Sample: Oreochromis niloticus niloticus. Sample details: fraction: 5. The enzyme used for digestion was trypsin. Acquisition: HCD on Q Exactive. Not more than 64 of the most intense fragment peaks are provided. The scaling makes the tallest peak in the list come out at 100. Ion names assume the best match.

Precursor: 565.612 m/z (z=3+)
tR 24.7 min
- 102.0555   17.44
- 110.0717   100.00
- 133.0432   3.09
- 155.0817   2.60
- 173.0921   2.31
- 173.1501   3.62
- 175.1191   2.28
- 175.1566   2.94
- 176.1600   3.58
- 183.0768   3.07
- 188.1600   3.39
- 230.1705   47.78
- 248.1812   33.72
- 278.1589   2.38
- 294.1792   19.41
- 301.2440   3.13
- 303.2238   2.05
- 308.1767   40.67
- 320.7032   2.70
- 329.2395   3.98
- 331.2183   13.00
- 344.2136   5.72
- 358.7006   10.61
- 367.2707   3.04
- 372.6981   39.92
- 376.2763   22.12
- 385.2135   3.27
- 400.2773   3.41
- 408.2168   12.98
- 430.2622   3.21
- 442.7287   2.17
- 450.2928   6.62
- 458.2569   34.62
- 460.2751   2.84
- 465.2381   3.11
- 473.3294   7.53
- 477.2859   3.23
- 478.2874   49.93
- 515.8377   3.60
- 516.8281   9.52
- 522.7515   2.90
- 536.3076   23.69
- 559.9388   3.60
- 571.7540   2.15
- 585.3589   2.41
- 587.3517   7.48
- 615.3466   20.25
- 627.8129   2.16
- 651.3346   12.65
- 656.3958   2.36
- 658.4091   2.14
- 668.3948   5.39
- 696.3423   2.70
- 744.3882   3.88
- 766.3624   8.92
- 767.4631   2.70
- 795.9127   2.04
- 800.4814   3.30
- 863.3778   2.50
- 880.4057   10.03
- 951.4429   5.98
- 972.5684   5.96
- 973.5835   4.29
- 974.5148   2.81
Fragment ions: 376.2763 = y1 | 536.3076 = y2 | 651.3346 = y3 | 766.3624 = y4 | 880.4057 = y5 | 951.4429 = y6 | 331.2183 = b1 | 478.2874 = b2 | 615.3466 = b3 | 308.1767 = b3++ | 744.3882 = b4 | 372.6981 = b4++ | 408.2168 = b5++ | 465.2381 = b6++ | 522.7515 = b7++ | 863.3778 = y5-NH3 | 460.2751 = b2-H2O | 571.7540 = b8-NH3++ | 303.2238 = a1 | 450.2928 = a2 | 587.3517 = a3 | 559.9388 = prec-NH3+++ | 102.0555 = immonium E | 110.0717 = immonium H | 133.0432 = immonium C(cam) | 230.1705 = whole tag
Candidates:
1. [TMT6plex]-TFHEANDDC[Carbamidomethyl]K[TMT6plex], 99%
Molecular formula: C66[13C]8H113N17[15N]2O24S
Calculated mass: 1693.8136 Da
Backbone bonds with an ion: 9 of 9
Source protein: Mannose receptor, C type 1b (LOC100710017, A0A669DC15)
Protein's organism: Oreochromis niloticus
Order not fixed by the main ion series: none
Another precursor seems to contribute: [TMT6plex]-VAANAPK[TMT6plex]/2 at m/z 564.86, with 400.2773 = b2 | 473.3294 = y2 | 585.3589 = b4 | 656.3958 = b5 | 658.4091 = y4 | 800.4814 = y6